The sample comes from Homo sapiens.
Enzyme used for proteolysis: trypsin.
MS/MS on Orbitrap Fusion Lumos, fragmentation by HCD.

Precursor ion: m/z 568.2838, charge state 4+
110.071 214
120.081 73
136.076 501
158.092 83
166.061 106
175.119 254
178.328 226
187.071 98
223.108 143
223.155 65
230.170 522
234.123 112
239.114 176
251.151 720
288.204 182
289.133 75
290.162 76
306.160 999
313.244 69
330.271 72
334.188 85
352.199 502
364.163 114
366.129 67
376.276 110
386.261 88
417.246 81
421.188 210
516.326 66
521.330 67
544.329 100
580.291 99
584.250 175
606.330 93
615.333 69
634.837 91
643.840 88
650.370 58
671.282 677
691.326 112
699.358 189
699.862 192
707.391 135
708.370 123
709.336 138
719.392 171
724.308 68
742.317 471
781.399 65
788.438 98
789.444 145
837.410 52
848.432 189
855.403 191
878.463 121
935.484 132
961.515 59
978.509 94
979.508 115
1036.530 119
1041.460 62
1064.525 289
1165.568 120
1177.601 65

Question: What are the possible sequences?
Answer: IHTPMEYK(+229.16)GELASYDMR
Estimated confidence: 0.99

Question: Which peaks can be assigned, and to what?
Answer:
- y2, 306.160
- b2, 251.151
- y5, 671.282
- intact tag, 230.170
- b3, 352.199
- immonium Y, 136.076
- y6, 742.317
- y1, 175.119
- immonium H, 110.071
- y3, 421.188
- y10²⁺, 699.862
- y7, 855.403
- b10-H2O²⁺, 699.358
- internal HT, 239.114
- y4, 584.250
- b6, 709.336
- internal EYK(+229.16)G, 707.391
- internal PMEYK(+229.16)G, 935.484
- b10²⁺, 708.370
- internal PMEYK(+229.16), 878.463
- b6-H2O, 691.326
- internal K(+229.16)GE, 544.329
- b5, 580.291
- internal GE, 187.071
- b8-H2O²⁺, 606.330
- b9-H2O²⁺, 634.837
- b9²⁺, 643.840
- b3-H2O, 334.188
- y1-NH3, 158.092
- y2-NH3, 289.133
- b8²⁺, 615.333
- y6-H2O, 724.308
- internal SYD, 366.129
- internal YK(+229.16), 521.330
- a2, 223.155
- y11²⁺, 781.399
- y9, 1041.460
- internal EYK(+229.16), 650.370
- y12-NH3²⁺, 837.410

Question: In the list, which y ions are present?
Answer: y1, y2, y3, y4, y5, y6, y7, y9, y10 and y11.

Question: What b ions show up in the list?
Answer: b2, b3, b5, b6, b8, b9 and b10.

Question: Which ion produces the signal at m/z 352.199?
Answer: The ion b3 gives the peak at m/z 352.199; it corresponds to the first 3 residues (IHT), charge 1+.

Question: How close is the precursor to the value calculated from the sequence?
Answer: Referenced to the computed m/z of 568.2841, the error is -0.6 ppm.